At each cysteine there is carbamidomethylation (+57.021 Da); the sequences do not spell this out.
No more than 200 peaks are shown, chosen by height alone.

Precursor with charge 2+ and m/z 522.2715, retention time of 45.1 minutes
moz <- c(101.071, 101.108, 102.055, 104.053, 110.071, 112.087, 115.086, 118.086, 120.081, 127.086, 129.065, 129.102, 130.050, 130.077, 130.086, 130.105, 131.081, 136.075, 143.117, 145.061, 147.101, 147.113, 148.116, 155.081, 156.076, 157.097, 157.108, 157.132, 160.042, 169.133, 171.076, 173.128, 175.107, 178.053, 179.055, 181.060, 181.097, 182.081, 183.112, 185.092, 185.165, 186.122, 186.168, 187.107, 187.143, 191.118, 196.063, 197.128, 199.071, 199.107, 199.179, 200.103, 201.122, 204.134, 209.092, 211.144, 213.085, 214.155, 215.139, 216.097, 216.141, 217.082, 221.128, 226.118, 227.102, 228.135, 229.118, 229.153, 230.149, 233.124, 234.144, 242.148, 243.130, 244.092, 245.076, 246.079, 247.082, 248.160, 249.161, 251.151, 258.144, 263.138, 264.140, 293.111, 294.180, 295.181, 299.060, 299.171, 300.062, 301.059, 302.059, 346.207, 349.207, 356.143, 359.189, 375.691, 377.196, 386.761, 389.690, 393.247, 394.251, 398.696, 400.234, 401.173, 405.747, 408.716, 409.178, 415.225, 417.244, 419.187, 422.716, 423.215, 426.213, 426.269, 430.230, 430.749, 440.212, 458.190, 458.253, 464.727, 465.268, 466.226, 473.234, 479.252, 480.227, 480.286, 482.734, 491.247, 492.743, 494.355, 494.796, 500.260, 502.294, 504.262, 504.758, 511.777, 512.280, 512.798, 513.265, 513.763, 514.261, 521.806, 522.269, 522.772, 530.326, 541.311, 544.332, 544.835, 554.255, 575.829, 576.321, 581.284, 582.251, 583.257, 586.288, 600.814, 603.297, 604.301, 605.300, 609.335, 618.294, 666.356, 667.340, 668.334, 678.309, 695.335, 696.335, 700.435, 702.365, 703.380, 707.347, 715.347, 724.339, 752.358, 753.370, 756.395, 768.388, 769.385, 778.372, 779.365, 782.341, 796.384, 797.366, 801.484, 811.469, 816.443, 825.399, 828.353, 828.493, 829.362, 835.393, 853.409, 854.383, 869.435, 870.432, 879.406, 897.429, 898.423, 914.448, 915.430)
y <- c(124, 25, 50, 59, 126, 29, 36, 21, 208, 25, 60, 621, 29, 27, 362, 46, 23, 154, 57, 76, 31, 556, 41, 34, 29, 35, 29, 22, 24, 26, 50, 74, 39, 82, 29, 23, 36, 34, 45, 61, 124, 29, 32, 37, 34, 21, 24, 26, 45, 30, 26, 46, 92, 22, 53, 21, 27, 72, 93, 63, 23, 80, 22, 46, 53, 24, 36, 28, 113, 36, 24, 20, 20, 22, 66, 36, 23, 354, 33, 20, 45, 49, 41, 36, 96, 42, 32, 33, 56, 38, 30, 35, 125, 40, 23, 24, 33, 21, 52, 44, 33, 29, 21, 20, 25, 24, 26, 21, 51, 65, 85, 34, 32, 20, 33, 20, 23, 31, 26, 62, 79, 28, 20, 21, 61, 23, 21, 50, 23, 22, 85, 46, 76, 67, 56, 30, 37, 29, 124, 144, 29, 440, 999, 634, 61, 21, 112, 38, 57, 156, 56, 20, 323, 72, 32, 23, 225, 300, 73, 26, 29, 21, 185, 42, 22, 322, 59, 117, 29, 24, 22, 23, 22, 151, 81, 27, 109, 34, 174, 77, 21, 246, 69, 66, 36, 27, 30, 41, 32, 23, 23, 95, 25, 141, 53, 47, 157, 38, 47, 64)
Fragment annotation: 101.108 is imm. K, 104.053 is imm. M, 112.087 is imm. R-NH3, 129.102 is y1-H2O, 130.086 is y1-NH3, 136.075 is imm. Y, 147.113 is y1, 148.116 is y1 13C, 230.149 is y2-H2O, 248.160 is y2, 249.161 is y2 13C, 349.207 is y3, 389.690 is b6-H2O++, 398.696 is b6++, 419.187 is b3, 440.212 is b7-H2O++, 479.252 is YLTT internal, 513.265 is prec-H2O++, 513.763 is prec-NH3++, 514.261 is prec-NH3++ 13C, 522.269 is prec++, 522.772 is prec++ 13C, 554.255 is a4, 582.251 is b4, 583.257 is b4 13C, 667.340 is a5, 678.309 is b5-NH3, 695.335 is b5, 696.335 is b5 13C, 756.395 is y6, 768.388 is a6, 769.385 is a6 13C, 778.372 is b6-H2O, 796.384 is b6, 869.435 is a7, 870.432 is a7 13C, 897.429 is b7
Sequence: RMMYLTTK (0.99)
Molecular formula: C45H78N12O12S2
Monoisotopic mass: 1042.5304 Da
Precursor mass error: -1.8 ppm
Bond coverage: 6 of 7
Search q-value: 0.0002

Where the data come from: Derived from Homo sapiens. Conditions of this sample: material: brain; extract: sarkosyl-insoluble fraction; method: label-free LC-MS/MS, Q Exactive Plus. Proteins were proteolysed with trypsin. Fragmentation used: HCD.